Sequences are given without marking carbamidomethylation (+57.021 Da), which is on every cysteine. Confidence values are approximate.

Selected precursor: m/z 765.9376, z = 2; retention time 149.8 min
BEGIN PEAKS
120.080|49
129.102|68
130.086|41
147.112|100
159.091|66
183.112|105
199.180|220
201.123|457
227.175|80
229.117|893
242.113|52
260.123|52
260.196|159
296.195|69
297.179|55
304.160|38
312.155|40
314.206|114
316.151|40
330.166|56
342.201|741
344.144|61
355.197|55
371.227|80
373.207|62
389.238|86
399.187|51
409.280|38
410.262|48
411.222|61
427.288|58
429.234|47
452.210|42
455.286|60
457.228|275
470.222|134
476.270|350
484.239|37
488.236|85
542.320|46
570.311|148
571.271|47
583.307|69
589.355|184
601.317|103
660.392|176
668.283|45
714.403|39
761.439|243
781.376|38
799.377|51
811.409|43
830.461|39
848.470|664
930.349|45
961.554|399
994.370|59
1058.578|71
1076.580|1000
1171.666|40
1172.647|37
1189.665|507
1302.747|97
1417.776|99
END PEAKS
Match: IDIIDLSTALSELK
Assignment confidence: 0.99
Competing matches: -
Elemental formula: C68H119N15O24; Calculated monoisotopic mass: 1529.8552 Da; Explained intensity: 83%; Bonds covered: 13 of 13; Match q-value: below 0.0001; From protein: SLC25A23S (MEDL_18831, A0A8S3RCR9); Species: Mytilus edulis; Neutral mass: 1529.861 Da; Residues the ladder does not order: none
Assigned peaks: y1-H2O+ (129.102) | y1-NH3+ (130.086) | y1+ (147.112) | int II-CO (199.180) | a2+ (201.123) | int II (227.175) | b2+ (229.117) | int STA-H2O (242.113) | int STA (260.123) | y2+ (260.196) | int LSE-H2O (312.155) | a3+ (314.206) | int DLS (316.151) | int LSE (330.166) | b3+ (342.201) | y3-H2O+ (371.227) | int LSTA (373.207) | y3+ (389.238) | a4+ (427.288) | int IDLS (429.234) | b4+ (455.286) | int DIID (457.228) | y4+ (476.270) | a5+ (542.320) | b5+ (570.311) | y5+ (589.355) | y6+ (660.392) | y7+ (761.439) | y8-H2O+ (830.461) | y8+ (848.470) | y9+ (961.554) | y10-H2O+ (1058.578) | y10+ (1076.580) | y11-NH3+ (1172.647) | y11+ (1189.665) | y12+ (1302.747) | y13+ (1417.776)

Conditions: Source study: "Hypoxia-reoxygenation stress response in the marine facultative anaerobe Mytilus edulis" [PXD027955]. Taxonomy: Mytilus edulis. Sample conditions: material: digestive gland mitochondria; extract: phosphoprotein enrichment; treatment: hypoxia-reoxygenation (10 min anoxia, 15 min reoxygenation). Digestion enzyme: trypsin. Measured on Q Exactive.